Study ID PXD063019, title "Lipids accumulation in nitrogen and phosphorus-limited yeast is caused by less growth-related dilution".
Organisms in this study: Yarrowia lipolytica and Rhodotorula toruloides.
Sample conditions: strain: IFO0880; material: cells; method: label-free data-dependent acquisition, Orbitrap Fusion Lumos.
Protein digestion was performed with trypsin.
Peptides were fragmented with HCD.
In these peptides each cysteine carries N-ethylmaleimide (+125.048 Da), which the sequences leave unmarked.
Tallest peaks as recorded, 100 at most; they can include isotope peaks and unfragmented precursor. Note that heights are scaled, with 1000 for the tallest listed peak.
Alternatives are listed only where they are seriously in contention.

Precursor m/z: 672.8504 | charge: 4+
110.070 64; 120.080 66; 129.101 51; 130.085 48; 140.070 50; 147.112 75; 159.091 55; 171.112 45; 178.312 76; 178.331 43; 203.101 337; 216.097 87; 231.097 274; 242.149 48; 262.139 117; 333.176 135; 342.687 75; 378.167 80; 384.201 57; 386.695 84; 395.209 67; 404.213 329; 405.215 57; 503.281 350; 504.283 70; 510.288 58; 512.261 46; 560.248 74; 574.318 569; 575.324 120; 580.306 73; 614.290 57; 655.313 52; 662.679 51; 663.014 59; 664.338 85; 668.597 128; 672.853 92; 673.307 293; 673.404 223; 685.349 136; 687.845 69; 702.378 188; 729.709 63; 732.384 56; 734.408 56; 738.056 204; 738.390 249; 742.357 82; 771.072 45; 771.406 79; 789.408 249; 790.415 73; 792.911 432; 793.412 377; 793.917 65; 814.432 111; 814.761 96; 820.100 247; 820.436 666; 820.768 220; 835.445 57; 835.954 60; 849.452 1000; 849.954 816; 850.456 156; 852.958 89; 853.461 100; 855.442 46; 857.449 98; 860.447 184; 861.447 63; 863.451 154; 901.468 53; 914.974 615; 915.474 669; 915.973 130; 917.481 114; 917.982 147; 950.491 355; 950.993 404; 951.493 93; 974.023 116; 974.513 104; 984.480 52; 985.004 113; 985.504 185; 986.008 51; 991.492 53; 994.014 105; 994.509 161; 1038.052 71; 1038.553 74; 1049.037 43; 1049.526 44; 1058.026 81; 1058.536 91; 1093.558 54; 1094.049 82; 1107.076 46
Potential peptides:
#1 TEFVHQLEAYRPIIMASQAVAADK (0.99)
Formula: C120H190N32O36S; Error: -0.6 ppm; Backbone bonds with an ion: 19 of 23; Observed mass: 2687.372 Da; Order not fixed by the main ion series: T1-E2, A9-R11, P12-I13
What each peak is: 849.452 b14 2+ | 849.954 b14 2+ M+1 | 915.474 b15 2+ M+1 | 820.436 y22 3+ M+1 | 914.974 b15 2+ | 574.318 y6 | 792.911 b13 2+ | 950.993 b16 2+ M+1 | 793.412 b13 2+ M+1 | 950.491 b16 2+ | 503.281 y5 | 203.101 a2 | 404.213 y4 | 231.097 b2 | 738.390 y20 3+ M+1 | 789.408 y8 | 820.100 y22 3+ | 820.768 y22 3+ M+2 | 738.056 y20 3+ | 702.378 y7 | 985.504 b17-NH3 2+ | 860.447 y9 | 994.509 b17 2+ M+1 | 850.456 b14 2+ M+2 | 917.982 y17 2+ M+1 | 685.349 y7-NH3 | 333.176 y3 | 915.973 b15 2+ M+2 | 668.597 precursor-NH3 4+ | 575.324 y6 M+1 | 262.139 y2 | 974.023 y18 2+ | 917.481 y17 2+ | 985.004 b17-H2O 2+ | 994.014 b17 2+ | 853.461 y16 2+ M+1 | 951.493 b16 2+ M+2 | 672.853 precursor 4+ | 1058.536 b18 2+ M+1 | 852.958 y16 2+ | 216.097 internal SQ | 386.695 y8-NH3 2+ | 742.357 b6 | 1058.026 b18 2+ | 378.167 b3 | 771.406 y8-H2O | 147.112 y1 | 342.687 y7-H2O 2+ | 1038.553 y19 2+ M+1 | 790.415 y8 M+1 | 1038.052 y19 2+ | 504.283 y5 M+1 | 687.845 b11 2+ | 395.209 y8 2+ | 120.080 F immonium | 793.917 b13 2+ M+2 | 110.070 H immonium | 861.447 y9 M+1 | 384.201 internal FVH | 614.290 b5 | 405.215 y4 M+1 | 1093.558 b19 2+ | 991.492 y10 | 984.480 b8 | 986.008 b17-NH3 2+ M+1 | 129.101 y1-H2O | 242.149 internal QL | 130.085 y1-NH3 | 855.442 b7 | 512.261 internal FVHQ | 171.112 internal AV | 771.072 y21 3+ | 1049.037 b18-H2O 2+